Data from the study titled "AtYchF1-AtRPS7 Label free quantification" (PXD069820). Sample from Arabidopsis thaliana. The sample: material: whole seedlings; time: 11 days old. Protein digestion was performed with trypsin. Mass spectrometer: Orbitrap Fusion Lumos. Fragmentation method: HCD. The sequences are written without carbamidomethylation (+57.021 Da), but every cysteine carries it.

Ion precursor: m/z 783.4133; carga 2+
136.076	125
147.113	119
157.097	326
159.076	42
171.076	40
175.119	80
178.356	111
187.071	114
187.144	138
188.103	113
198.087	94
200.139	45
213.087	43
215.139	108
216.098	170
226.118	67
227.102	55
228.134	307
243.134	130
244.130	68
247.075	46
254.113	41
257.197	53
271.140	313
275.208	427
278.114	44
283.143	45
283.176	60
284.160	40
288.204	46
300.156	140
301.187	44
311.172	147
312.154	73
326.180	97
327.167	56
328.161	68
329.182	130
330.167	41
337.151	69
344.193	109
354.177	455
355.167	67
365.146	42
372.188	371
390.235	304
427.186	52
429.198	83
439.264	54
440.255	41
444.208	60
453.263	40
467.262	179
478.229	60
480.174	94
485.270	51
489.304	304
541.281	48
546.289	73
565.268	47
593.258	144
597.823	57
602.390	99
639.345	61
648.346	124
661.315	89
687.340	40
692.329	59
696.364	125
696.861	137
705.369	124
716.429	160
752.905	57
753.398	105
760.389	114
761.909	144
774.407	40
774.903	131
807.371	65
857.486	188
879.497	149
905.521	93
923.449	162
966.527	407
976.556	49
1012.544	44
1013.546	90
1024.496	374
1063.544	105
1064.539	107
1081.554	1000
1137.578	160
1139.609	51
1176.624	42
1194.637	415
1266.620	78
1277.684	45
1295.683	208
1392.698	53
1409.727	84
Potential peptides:
1) (+43.01)-LNTLDSYNIVDKK - 0.90
PTMs: carbamylation on the N-terminus | Chemical formula: C68H112N18O24 | Calculated mass: 1564.8097 Da | Error: +1.5 ppm | Intensity explained: 69% | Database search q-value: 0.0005 | Precursor neutral mass: 1564.812 Da | Stretches of unproven order: none
Matched peaks: y9 at 1081.554; b3-H2O at 354.177; y2 at 275.208; y10 at 1194.637; y8 at 966.527; b3 at 372.188; b1 at 157.097; b2 at 271.140; int(NI) at 228.134; y4 at 489.304; y3 at 390.235; y11 at 1295.683; b4-H2O at 467.262; int(NT) at 216.098; y6 at 716.429; y7 at 879.497; int(NTL-H2O) at 311.172; int(TL-CO) at 187.144; y12-NH3^2 at 696.861; precursor-NH3^2 at 774.903; int(NTL) at 329.182; y12-H2O^2 at 696.364; immonium Y at 136.076; y11^2 at 648.346; y12^2 at 705.369; y1 at 147.113; int(NT-CO) at 188.103; a3 at 344.193; int(TL) at 215.139; y9-H2O+i at 1064.539; y9-H2O at 1063.544; y5 at 602.390; int(NT-H2O) at 198.087; int(DSYN) at 480.174; y12 at 1409.727; int(TLD-H2O) at 312.154; int(DK) at 244.130; y11-H2O^2 at 639.345; int(SYNI) at 478.229; int(NTLD) at 444.208; y10^2 at 597.823; y2-H2O at 257.197; y12-NH3 at 1392.698; b4 at 485.270; y9^2 at 541.281; y11-H2O at 1277.684; int(NI-CO) at 200.139; int(YN) at 278.114; int(SYN) at 365.146; y10-H2O at 1176.624; int(TLD) at 330.167; b2-NH3 at 254.113; y7^2 at 440.255; precursor-H2O^2 at 774.407